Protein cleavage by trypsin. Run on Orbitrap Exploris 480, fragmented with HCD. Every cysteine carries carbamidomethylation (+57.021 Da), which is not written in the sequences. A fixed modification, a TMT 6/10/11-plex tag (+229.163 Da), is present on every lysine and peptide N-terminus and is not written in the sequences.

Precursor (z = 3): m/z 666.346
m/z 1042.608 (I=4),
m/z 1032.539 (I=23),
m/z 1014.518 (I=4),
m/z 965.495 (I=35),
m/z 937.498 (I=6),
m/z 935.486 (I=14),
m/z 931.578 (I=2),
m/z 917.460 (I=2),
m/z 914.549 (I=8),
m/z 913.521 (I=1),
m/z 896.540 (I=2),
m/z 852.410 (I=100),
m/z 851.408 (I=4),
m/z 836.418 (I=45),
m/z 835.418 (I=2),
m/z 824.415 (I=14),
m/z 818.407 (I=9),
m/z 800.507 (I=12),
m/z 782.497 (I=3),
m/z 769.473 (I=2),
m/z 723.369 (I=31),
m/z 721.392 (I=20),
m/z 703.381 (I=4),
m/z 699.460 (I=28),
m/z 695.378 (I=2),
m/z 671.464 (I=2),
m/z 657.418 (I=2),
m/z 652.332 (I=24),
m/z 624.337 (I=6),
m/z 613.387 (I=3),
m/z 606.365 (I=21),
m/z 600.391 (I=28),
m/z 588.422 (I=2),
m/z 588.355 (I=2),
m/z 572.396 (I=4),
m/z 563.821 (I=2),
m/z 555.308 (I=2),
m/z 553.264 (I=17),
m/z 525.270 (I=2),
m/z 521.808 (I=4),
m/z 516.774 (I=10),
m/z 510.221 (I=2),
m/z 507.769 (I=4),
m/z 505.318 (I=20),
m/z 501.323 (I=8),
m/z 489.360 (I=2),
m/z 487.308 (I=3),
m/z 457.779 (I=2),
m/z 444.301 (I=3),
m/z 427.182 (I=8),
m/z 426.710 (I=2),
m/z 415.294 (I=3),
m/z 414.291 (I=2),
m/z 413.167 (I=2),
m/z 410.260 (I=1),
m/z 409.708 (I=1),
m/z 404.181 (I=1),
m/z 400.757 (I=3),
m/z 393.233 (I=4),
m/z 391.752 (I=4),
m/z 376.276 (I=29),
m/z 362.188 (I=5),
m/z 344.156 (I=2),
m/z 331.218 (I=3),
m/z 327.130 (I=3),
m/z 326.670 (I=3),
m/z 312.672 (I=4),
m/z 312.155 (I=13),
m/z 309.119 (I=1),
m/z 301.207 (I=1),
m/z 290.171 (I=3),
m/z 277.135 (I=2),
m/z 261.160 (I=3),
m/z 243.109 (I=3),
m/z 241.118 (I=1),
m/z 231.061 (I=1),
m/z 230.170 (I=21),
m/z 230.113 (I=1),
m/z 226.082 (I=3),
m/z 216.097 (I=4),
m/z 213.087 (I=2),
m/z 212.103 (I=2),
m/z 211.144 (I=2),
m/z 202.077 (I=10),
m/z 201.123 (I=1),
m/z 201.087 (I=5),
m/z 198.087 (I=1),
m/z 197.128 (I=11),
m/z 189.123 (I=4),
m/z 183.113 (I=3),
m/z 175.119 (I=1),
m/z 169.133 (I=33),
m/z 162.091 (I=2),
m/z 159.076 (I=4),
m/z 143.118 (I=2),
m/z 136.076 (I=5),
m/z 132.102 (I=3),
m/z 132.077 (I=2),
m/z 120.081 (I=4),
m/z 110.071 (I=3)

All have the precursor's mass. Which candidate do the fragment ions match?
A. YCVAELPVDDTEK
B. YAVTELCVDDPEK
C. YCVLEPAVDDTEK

A = YCVAELPVDDTEK.

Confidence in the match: firm, 99%
Identified fragments: 136.076 immonium Y, 169.133 int. PV-CO, 197.128 int. PV, 201.087 int. AE, 211.144 int. LP, 230.170 cleaved tag, 231.061 int. DD, 312.155 int. PVD, 376.276 y1, 393.233 b1, 409.708 y5-H2O^2, 427.182 int. PVDD, 487.308 y2-H2O, 505.318 y2, 507.769 y7-H2O^2, 516.774 y7^2, 525.270 a2, 553.264 b2, 588.355 y3-H2O, 606.365 y3, 624.337 a3, 652.332 b3, 695.378 a4, 703.381 y4-H2O, 721.392 y4, 723.369 b4, 818.407 y5-H2O, 824.415 a5, 836.418 y5, 852.410 b5, 935.486 y6, 937.498 a6, 965.495 b6, 1032.539 y7